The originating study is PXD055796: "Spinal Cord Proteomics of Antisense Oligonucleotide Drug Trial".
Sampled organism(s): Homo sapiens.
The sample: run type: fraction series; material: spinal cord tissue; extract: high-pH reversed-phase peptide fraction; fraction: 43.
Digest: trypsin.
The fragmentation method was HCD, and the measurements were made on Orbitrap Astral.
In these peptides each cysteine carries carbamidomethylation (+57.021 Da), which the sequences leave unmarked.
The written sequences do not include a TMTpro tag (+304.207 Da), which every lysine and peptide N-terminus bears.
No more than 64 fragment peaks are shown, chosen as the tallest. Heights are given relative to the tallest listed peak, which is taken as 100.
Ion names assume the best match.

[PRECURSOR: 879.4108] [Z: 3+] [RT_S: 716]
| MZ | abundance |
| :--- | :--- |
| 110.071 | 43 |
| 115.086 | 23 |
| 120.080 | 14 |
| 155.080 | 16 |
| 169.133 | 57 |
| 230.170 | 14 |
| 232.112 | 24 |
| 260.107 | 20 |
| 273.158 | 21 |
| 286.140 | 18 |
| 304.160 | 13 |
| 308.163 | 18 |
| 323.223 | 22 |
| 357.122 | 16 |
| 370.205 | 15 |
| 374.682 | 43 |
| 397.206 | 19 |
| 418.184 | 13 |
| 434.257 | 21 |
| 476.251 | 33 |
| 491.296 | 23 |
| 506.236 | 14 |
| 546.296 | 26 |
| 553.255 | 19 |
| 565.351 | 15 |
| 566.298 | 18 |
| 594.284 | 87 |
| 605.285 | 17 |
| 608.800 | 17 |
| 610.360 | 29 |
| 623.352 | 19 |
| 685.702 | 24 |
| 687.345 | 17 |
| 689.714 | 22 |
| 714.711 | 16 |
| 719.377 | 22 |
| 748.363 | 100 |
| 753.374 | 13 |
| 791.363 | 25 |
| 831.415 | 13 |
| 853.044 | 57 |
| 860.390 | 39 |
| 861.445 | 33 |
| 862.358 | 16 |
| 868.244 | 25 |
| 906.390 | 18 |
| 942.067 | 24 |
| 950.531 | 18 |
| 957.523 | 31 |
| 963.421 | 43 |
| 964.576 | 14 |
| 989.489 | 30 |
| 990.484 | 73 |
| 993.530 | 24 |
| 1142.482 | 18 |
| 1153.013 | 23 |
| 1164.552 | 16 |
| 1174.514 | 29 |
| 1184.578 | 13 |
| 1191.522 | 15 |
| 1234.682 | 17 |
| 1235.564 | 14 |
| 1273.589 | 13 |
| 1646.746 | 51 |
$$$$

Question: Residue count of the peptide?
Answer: 20 residues in total.

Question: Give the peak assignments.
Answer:
304.16: y2
605.29: y5
791.36: y6
906.39: y7
963.42: y8
1191.52: y10
1646.75: y14
434.26: b1
594.28: b2
748.36: b4
861.45: b5
990.48: b6
566.30: a2
286.14: internal-DLG
397.21: internal-PGIE

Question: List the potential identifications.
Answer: ECPGIEPVCVDLGDWEATER
Assignment confidence: 99%

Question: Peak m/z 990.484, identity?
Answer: It is b6 at m/z 990.484: the first 6 residues (ECPGIE), charge 1+.

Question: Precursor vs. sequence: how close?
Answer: Calc. m/z 879.4146, error -4.3 ppm.

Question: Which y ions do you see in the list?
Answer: y2, y5, y6, y7, y8, y10 and y14.

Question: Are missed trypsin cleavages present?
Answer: Zero.